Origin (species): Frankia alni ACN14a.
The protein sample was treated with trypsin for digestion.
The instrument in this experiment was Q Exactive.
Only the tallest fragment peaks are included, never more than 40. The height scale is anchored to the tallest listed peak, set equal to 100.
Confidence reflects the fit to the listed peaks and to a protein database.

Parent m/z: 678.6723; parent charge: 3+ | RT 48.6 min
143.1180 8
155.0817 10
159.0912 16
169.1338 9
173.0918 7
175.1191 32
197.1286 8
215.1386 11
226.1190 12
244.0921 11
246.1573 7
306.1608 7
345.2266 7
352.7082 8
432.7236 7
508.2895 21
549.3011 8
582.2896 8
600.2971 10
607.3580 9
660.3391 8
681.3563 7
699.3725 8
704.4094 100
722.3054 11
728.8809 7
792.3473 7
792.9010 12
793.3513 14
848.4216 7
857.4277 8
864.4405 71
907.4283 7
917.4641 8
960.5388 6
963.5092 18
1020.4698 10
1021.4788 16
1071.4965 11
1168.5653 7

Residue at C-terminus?
R = arginine.

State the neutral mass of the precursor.
The expression (m/z − 1.00728) × 3 evaluates to 2032.995 Da.

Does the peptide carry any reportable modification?
Yes. Mods: carbamidomethylation on C13.

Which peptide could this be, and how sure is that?
ATAADGLVENEVC(cam)PVYVAR
Conf.: 99%
Lower-ranked matches: n/a

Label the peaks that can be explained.
155.0817 -> b2-H2O; 169.1338 -> int PV-CO; 173.0918 -> b2; 175.1191 -> y1; 197.1286 -> int PV; 226.1190 -> b3-H2O; 244.0921 -> int EN; 246.1573 -> y2; 345.2266 -> y3; 352.7082 -> y6++; 432.7236 -> y7++; 508.2895 -> y4; 582.2896 -> b7-H2O; 600.2971 -> b7; 607.3580 -> y5; 681.3563 -> b8-H2O; 699.3725 -> b8; 704.4094 -> y6; 864.4405 -> y7; 963.5092 -> y8; 1071.4965 -> b11

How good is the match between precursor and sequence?
m/z (calc) = 678.6702; error = +3.1 ppm.

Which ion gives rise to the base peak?
mz=704.4094; ion=y6; description=the last 6 residues (PVYVAR), charge 1+

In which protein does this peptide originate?
Isopentenyl-diphosphate Delta-isomerase (idi, Q0RBQ7), residues 116 to 134.

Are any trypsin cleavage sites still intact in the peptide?
No.